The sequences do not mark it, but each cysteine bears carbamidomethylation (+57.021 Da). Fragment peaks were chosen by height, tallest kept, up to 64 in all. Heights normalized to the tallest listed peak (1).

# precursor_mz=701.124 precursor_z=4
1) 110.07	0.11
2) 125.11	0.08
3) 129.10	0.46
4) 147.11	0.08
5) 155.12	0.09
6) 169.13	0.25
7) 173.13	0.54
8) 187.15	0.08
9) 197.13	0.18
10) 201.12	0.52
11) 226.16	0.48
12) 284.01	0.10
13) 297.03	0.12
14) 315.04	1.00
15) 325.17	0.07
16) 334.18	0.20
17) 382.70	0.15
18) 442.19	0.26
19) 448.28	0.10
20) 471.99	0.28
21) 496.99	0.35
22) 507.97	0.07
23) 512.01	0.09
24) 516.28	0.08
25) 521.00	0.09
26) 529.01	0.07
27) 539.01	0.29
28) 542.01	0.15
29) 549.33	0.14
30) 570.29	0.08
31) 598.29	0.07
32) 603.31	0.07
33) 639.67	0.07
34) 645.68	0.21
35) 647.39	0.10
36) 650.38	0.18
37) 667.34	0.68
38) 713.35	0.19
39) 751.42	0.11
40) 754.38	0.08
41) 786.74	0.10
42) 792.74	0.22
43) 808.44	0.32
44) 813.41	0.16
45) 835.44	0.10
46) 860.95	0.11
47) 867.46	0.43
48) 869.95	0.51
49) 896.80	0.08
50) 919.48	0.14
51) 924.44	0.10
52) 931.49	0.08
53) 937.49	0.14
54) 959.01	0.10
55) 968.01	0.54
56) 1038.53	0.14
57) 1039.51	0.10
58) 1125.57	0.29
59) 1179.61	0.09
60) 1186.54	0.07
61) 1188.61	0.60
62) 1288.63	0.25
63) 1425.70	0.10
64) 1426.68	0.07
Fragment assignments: [(147.11, "y1 +K"), (448.28, "y4 +STI"), (549.33, "y5 +T"), (650.38, "y6 +T"), (751.42, "y7 +T"), (808.44, "y8 +G"), (937.49, "y9 +E"), (1038.53, "y10 +T"), (1125.57, "y11 +S"), (1288.63, "y12 +Y"), (1425.70, "y13 +H"), (713.35, "y13(2+)"), (813.41, "y15(2+) +SL"), (869.95, "y16(2+) +L"), (919.48, "y17(2+) +V"), (968.01, "y18(2+) +P"), (645.68, "y18(3+)"), (1188.61, "y23(2+)"), (792.74, "y23(3+)"), (835.44, "y24(3+) +K"), (896.80, "y26(3+) +SP"), (201.12, "b2 +LS"), (867.46, "b9"), (129.10, "y1-H2O"), (860.95, "y16-H2O(2+)"), (959.01, "y18-H2O(2+)"), (1179.61, "y23-H2O(2+)"), (173.13, "a2"), (169.13, "int PV-CO"), (197.13, "int PV"), (226.16, "int PK"), (442.19, "int PGTGE"), (647.39, "int PVLSLH"), (110.07, "imm H")]
Ranked matches:
* LSPKPGTGEPVLSLHYSTEGTTTSTIK | high
Monoisotopic mass: 2800.4495 Da; Species: Homo sapiens

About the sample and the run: The sample originates from Homo sapiens. Peptides were generated by digestion with trypsin. Fragmentation type: HCD.